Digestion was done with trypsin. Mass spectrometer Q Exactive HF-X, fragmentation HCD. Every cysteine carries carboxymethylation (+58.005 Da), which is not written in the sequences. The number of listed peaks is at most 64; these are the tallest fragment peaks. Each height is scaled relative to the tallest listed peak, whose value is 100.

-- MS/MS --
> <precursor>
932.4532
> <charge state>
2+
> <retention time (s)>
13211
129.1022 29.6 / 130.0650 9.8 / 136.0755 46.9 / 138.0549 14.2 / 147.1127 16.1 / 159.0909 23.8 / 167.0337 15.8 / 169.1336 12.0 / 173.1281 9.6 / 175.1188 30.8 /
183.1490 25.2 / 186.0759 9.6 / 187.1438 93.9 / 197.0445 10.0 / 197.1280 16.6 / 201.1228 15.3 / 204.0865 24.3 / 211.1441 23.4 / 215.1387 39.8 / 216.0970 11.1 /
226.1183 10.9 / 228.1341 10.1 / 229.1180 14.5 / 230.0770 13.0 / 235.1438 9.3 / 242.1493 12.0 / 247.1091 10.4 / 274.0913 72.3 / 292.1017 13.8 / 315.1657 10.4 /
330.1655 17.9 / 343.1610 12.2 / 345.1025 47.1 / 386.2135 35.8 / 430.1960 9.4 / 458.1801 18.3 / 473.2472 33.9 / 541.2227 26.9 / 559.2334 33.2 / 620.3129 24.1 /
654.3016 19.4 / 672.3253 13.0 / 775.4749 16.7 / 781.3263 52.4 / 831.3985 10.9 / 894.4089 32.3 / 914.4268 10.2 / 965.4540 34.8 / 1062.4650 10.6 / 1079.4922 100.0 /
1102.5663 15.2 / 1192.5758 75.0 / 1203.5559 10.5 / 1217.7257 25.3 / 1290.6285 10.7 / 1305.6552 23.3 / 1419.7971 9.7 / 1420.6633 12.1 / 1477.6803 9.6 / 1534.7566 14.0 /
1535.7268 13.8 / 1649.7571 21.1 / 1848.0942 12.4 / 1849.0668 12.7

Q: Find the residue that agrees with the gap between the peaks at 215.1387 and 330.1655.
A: Gap: 115.0268 | Match: aspartate (D) | Residue mass: 115.0269

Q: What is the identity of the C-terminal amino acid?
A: That is arginine (R).

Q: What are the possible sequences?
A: TLDGGDIINALCFSPNR [confident]

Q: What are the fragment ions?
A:
* 175.1188 = y_1
* 187.1438 = a_2
* 197.1280 = b_2-H2O
* 201.1228 = int(LD-CO)
* 215.1387 = b_2
* 228.1341 = int(IN)
* 229.1180 = int(LD)
* 230.0770 = int(DGG)
* 330.1655 = b_3
* 343.1610 = int(LDGG)
* 345.1025 = int(DGGD)
* 386.2135 = y_3
* 473.2472 = y_4
* 541.2227 = b_6-H2O
* 559.2334 = b_6
* 620.3129 = y_5
* 654.3016 = b_7-H2O
* 672.3253 = b_7
* 781.3263 = y_6
* 894.4089 = y_7
* 965.4540 = y_8
* 1062.4650 = y_9-NH3
* 1079.4922 = y_9
* 1192.5758 = y_10
* 1305.6552 = y_11
* 1420.6633 = y_12
* 1649.7571 = y_15